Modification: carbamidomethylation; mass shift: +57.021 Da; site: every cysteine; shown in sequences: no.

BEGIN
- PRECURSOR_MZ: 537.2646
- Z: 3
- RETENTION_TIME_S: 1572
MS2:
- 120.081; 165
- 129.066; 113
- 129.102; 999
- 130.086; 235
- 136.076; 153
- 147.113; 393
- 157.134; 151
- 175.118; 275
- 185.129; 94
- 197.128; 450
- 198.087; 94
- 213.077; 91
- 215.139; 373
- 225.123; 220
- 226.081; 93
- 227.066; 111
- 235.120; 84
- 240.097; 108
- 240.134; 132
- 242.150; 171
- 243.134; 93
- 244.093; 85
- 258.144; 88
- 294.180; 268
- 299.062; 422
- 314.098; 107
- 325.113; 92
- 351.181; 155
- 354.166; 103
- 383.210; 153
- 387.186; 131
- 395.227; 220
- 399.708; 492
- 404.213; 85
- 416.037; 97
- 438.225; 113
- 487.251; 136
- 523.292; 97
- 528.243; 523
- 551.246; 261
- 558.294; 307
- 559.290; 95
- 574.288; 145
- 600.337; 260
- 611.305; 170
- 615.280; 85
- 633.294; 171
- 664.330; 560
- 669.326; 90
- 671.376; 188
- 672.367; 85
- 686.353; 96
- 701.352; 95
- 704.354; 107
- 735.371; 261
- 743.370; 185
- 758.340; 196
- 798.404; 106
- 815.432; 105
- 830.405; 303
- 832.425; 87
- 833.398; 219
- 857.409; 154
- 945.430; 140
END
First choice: ELEEKM[Oxidation]VALM[Oxidation]QEK
ID confidence: confident
Lower-ranked matches: none
Modified residues: oxidation on M6 and oxidation on M10
Elemental formula: C67H116N16O25S2
Calculated mass: 1608.7739 Da
Precursor error: -1.2 ppm
Matched intensity: 38%
Bonds covered: 6 of 12
Explained peaks:
mz,ion
147.113,y1
404.213,y3
551.246,y4
664.330,y5
735.371,y6
243.134,b2
129.102,y1-H2O
130.086,y1-NH3
258.144,y2-H2O
387.186,y3-NH3
487.251,y4-CH4SO
600.337,y5-CH4SO
225.123,b2-H2O
354.166,b3-H2O
611.305,b5-H2O
758.340,b6-H2O
857.409,b7-H2O
215.139,a2
Probably co-isolated: QDSGQYTFK [z=2] - b2 244.093, y2 294.180, y3 395.227, y4 558.294, y5 686.353, y6 743.370, y7 830.405, y8 945.430

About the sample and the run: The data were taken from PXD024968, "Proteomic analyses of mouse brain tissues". The sample derives from Mus musculus. Proteins were cut into peptides with trypsin. The peptide ions were fragmented by HCD; the mass spectrometer was Q Exactive HF.